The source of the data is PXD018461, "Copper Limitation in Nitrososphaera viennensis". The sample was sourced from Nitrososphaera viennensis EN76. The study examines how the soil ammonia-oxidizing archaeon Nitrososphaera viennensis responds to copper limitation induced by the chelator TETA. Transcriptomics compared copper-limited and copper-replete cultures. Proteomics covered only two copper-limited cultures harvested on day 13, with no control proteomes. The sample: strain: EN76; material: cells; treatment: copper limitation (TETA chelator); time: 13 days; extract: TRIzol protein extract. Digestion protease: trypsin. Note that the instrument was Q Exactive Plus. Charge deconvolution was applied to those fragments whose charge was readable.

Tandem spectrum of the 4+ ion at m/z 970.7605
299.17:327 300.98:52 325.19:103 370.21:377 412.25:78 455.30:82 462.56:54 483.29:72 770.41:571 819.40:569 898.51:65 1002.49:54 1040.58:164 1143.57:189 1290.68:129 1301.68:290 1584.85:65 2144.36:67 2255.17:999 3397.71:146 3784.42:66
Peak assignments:
770.41: y8
898.51: y9
1040.58: y11
1584.85: y17
2255.17: y24
3397.71: y34
299.17: b3
370.21: b4
483.29: b5
1301.68: b12
455.30: a5
325.19: internal VPQ
412.25: internal QVAL
Plausible peptides:
1. AQVALPQEVHEVPQVPDGQATTTTTAAVAAKPTAASPAR | uncertain
Precursor neutral mass: 3879.013 Da